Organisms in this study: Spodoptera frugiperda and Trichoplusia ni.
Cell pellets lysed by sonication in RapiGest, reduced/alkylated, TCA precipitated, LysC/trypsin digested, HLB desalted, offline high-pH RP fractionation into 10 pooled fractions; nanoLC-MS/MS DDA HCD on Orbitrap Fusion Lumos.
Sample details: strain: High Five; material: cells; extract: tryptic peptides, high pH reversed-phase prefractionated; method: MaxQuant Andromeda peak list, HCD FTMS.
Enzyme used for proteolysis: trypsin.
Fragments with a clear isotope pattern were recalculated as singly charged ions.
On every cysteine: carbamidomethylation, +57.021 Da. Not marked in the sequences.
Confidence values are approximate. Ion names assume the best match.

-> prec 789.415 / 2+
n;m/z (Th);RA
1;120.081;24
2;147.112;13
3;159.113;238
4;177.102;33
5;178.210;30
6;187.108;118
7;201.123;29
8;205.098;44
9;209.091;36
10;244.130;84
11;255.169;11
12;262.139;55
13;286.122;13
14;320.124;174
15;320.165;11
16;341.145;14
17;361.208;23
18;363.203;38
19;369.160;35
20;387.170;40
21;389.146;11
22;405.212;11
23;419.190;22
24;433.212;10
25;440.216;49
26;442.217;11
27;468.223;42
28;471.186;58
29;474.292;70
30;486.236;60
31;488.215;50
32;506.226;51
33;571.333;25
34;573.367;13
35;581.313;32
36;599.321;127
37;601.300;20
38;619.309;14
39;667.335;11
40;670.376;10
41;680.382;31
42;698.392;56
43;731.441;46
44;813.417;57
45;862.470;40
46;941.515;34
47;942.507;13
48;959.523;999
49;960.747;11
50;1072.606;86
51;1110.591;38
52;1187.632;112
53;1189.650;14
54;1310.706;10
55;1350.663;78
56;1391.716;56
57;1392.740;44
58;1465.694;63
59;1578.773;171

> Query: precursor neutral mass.
Neutral mass: 1576.815 Da; formula: (m/z − 1.00728) × 2.

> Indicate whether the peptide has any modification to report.
No modifications to list.

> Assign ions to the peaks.
147.112 -> y1 | 262.139 -> y2 | 361.208 -> y3 | 474.292 -> y4 | 573.367 -> y5 | 862.470 -> y8 | 959.523 -> y9 | 1072.606 -> y10 | 1187.632 -> y11 | 1391.716 -> y13 | 187.108 -> b2 | 244.130 -> b3 | 506.226 -> b5 | 619.309 -> b6 | 941.515 -> y9-18 | 942.507 -> y9-17 | 488.215 -> b5-18 | 601.300 -> b6-18 | 159.113 -> a2 | 177.102 -> int(GF-28) | 201.123 -> int(TV) | 205.098 -> int(GF) | 286.122 -> int(PMG) | 320.124 -> int(GFD) | 387.170 -> int(PMGT) | 419.190 -> int(VGFD) | 433.212 -> int(GFDI) | 486.236 -> int(PMGTV) | 599.321 -> int(PMGTVL) | 120.081 -> F immonium

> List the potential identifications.
SVGFDIPMGTVLVDK (confidence 0.99)

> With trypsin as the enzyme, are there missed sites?
Missed cleavages: none.

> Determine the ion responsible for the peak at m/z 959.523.
The ion at m/z 959.523 is y9, corresponding to the last 9 residues (PMGTVLVDK), charge 1+.